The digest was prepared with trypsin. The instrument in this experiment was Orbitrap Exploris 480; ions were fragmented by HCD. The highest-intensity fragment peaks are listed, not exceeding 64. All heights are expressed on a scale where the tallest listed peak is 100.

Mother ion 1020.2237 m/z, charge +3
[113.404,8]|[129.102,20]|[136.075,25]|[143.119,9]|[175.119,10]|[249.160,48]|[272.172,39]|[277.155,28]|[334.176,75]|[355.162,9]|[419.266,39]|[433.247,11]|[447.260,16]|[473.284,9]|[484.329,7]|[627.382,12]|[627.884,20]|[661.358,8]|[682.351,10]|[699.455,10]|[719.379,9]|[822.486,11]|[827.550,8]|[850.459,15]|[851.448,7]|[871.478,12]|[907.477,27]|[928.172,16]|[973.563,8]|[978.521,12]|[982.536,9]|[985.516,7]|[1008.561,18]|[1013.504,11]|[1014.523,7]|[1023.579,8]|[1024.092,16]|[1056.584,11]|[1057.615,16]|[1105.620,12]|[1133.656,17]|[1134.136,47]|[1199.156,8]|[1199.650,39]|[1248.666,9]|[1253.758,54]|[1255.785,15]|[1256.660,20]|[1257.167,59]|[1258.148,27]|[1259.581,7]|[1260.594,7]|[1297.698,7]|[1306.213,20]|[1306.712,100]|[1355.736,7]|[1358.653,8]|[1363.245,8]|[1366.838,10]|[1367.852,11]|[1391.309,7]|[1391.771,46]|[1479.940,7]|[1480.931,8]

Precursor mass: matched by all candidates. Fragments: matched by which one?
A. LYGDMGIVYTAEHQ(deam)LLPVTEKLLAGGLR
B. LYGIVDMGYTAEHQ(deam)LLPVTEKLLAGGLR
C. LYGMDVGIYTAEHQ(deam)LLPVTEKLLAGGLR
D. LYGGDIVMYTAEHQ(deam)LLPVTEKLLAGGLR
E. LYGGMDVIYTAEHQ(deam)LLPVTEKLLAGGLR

Option B, LYGIVDMGYTAEHQ(deam)LLPVTEKLLAGGLR. b and y ions matched: 16 for A, 22 for B, 17 for C, 16 for D and 16 for E.

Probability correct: 85%
Peak labels:
* 175.119 = y1
* 473.284 = y5
* 699.455 = y7
* 827.550 = y8
* 1057.615 = y10
* 1253.758 = y12
* 627.382 = y12(2+)
* 1366.838 = y13
* 1479.940 = y14
* 973.563 = y18(2+)
* 1024.092 = y19(2+)
* 1105.620 = y20(2+)
* 1134.136 = y21(2+)
* 1199.650 = y22(2+)
* 1257.167 = y23(2+)
* 1306.712 = y24(2+)
* 1363.245 = y25(2+)
* 1391.771 = y26(2+)
* 928.172 = y26(3+)
* 277.155 = b2
* 334.176 = b3
* 447.260 = b4
* 661.358 = b6
* 1248.666 = y23-NH3(2+)
* 1297.698 = y24-H2O(2+)
* 249.160 = a2
* 419.266 = a4
* 1014.523 = precursor-NH3(3+)
* 433.247 = int. YGIV
* 136.075 = Y immonium
* 1367.852 = y13 isotope
* 1480.931 = y14 isotope